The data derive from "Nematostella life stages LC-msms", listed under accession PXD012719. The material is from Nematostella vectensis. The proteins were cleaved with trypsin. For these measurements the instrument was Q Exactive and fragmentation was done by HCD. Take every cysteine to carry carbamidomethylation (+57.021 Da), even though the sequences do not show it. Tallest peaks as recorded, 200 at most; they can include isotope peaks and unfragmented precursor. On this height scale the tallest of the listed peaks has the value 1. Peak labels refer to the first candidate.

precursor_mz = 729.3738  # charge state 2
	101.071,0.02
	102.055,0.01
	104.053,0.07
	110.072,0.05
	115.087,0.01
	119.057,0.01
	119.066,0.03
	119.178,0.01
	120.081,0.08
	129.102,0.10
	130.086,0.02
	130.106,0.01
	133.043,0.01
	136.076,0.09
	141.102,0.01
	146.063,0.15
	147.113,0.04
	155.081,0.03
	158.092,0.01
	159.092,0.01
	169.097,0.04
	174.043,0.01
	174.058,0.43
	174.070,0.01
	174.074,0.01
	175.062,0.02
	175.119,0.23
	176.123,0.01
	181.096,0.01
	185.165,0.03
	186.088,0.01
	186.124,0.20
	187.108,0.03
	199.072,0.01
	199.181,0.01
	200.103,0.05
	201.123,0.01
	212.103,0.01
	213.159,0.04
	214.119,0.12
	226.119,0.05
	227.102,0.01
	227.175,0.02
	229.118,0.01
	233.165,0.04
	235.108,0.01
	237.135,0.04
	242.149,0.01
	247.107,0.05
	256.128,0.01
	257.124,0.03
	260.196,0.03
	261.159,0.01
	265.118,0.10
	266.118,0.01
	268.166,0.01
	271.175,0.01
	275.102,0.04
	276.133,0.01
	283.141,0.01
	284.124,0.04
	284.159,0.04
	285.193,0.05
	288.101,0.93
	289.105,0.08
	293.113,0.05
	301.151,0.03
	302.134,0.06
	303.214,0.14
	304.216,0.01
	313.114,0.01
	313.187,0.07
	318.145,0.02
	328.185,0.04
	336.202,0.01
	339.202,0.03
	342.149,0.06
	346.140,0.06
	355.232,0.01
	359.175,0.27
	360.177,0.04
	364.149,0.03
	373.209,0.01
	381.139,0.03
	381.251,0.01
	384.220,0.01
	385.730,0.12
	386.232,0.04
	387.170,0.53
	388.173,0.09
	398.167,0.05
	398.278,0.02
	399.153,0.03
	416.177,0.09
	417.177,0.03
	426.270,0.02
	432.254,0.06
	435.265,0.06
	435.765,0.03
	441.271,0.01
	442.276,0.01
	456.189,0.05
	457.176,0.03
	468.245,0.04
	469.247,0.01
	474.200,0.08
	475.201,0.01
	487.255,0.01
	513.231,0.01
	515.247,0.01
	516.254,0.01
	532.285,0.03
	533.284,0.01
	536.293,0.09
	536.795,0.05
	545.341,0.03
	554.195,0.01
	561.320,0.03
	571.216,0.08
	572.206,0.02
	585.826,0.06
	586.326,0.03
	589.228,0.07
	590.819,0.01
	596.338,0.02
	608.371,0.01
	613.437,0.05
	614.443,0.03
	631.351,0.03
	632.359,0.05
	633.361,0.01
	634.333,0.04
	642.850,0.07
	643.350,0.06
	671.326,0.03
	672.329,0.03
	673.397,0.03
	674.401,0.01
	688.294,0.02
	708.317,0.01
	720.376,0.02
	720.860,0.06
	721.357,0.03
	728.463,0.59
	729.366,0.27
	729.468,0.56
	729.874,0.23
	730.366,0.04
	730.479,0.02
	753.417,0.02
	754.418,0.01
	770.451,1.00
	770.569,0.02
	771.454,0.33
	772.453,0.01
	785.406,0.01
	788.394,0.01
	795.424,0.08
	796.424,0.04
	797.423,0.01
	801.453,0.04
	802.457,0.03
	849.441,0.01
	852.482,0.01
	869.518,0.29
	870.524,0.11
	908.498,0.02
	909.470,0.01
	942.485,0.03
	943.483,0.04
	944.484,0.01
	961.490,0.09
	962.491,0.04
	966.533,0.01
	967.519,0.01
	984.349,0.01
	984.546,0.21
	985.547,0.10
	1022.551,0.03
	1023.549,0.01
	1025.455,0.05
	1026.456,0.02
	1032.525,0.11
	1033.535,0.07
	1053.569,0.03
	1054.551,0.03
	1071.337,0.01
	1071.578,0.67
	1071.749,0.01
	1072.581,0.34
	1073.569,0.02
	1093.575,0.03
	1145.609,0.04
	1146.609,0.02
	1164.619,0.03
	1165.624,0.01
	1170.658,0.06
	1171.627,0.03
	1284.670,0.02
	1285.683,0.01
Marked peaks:
175.119,y1 +R
303.214,y2 +K
432.254,y3 +E
545.341,y4 +L
673.397,y5 +Q
770.451,y6 +P
385.730,y6++
869.518,y7 +V
435.265,y7++
984.546,y8 +D
1071.578,y9 +S
536.293,y9++
1170.658,y10 +V
585.826,y10++
642.850,y11++ +N
174.058,b1 +[Acetyl]-M
288.101,b2 +N
387.170,b3 +V
474.200,b4 +S
589.228,b5 +D
688.294,b6 +V
158.092,y1-NH3
966.533,y8-H2O
967.519,y8-NH3
1053.569,y9-H2O
1054.551,y9-NH3
634.333,y11-NH3++
456.189,b4-H2O
457.176,b4-NH3
571.216,b5-H2O
572.206,b5-NH3
146.063,a1
359.175,a3
720.376,precursor-H2O++
720.860,precursor-NH3++
169.097,VS-H2O internal
186.124,NV-CO internal
187.108,VS internal
214.119,NV internal
226.119,PQ internal
242.149,QL internal
283.141,NVS-H2O internal
284.124,VSD-H2O internal
301.151,NVS internal
302.134,VSD internal
339.202,PQL internal
416.177,NVSD internal
468.245,PQLE internal
596.338,PQLEK internal
101.071,Q immonium
102.055,E immonium
104.053,M immonium
175.062,b1 isotope
176.123,y1 isotope
289.105,b2 isotope
304.216,y2 isotope
360.177,a3 isotope
386.232,y6++ isotope
388.173,b3 isotope
417.177,NVSD internal isotope
435.765,y7++ isotope
469.247,PQLE internal isotope
475.201,b4 isotope
536.795,y9++ isotope
586.326,y10++ isotope
643.350,y11++ isotope
674.401,y5 isotope
721.357,precursor-NH3++ isotope
771.454,y6 isotope
772.453,y6 2nd isotope
870.524,y7 isotope
985.547,y8 isotope
1072.581,y9 isotope
Candidates, best first: {"[Acetyl]-MNVSDVPQLEKR": 0.99}
PTMs: acetylation on the N-terminus
Chemical formula: C61H104N18O21S
Monoisotopic mass: 1456.7344 Da
Precursor error: -0.9 ppm
Taxon: Nematostella vectensis
Observed mass: 1456.733 Da